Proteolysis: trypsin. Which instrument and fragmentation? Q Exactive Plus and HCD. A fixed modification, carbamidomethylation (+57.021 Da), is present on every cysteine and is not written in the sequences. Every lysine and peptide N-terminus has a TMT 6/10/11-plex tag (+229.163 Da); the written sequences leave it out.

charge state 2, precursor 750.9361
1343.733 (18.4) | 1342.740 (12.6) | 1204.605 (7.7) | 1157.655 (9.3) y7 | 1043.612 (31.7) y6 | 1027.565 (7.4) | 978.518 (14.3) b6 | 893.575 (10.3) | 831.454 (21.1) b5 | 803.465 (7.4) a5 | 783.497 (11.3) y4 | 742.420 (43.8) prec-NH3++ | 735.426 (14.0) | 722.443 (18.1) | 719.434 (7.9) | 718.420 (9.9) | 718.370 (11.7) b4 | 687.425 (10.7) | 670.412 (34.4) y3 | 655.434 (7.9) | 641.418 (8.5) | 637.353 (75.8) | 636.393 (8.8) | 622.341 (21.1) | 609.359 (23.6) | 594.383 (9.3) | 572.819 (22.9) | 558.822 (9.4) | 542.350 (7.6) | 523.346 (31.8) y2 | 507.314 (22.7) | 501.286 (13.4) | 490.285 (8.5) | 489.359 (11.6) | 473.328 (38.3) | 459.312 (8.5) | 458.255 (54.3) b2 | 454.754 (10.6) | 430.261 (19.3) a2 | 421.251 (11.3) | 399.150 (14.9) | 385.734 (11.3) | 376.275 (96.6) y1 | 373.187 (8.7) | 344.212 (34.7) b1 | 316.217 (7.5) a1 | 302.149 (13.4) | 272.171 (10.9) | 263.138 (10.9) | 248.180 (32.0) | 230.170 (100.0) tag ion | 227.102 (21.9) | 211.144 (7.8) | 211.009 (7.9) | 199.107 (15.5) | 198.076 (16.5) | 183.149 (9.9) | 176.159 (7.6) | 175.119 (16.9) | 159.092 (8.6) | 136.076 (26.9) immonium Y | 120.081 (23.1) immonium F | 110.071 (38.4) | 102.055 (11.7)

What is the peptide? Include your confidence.
NNPYIFFK (prob. 0.99)

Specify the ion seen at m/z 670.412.
The ion at m/z 670.412 is y3, corresponding to the last 3 residues (FFK), charge 1+.